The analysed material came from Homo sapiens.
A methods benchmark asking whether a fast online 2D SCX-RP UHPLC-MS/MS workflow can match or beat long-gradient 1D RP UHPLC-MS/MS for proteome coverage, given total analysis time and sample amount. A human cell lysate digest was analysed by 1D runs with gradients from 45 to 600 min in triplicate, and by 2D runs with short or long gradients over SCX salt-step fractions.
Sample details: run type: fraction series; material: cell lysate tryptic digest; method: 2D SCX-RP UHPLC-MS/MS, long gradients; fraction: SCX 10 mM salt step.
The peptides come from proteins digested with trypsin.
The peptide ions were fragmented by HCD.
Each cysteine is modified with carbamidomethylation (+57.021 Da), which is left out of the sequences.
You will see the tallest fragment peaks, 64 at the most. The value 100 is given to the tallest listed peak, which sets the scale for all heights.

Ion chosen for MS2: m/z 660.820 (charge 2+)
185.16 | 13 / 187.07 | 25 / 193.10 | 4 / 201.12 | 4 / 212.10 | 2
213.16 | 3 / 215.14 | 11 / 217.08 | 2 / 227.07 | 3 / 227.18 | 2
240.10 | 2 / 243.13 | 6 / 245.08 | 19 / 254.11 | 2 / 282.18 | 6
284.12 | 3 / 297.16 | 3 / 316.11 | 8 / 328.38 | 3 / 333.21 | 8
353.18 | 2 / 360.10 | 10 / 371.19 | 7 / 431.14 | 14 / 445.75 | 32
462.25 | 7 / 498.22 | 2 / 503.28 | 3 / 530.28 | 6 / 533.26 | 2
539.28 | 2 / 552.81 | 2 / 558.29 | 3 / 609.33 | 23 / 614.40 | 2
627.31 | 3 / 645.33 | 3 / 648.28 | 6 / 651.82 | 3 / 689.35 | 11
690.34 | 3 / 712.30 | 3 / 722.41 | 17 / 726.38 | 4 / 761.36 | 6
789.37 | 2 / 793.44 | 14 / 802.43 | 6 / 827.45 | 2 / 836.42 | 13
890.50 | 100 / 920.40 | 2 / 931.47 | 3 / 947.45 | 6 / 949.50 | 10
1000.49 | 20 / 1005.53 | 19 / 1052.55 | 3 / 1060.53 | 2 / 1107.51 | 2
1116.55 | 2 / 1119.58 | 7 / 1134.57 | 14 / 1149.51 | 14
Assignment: ADEDPALFQ[+0.9840]SVK
Confidence: 99%
Monoisotopic mass: 1319.6245 Da
Intensity explained: 61%
Cleavages seen: 8 of 11
Protein's organism: Homo sapiens
Measured neutral mass: 1319.625 Da
Fragment matches:
187.07,b2+
217.08,Q[+0.9840]S internal
227.07,DE-H2O internal
245.08,DE internal
282.18,PAL internal
284.12,DPA internal
316.11,b3+
333.21,y3+
360.10,DED internal
431.14,b4+
445.75,y8++
462.25,y4+
558.29,PALFQ[+0.9840] internal
609.33,y5+
645.33,PALFQ[+0.9840]S internal
722.41,y6+
793.44,y7+
890.50,y8+
1005.53,y9+
1116.55,y10-H2O+
1134.57,y10+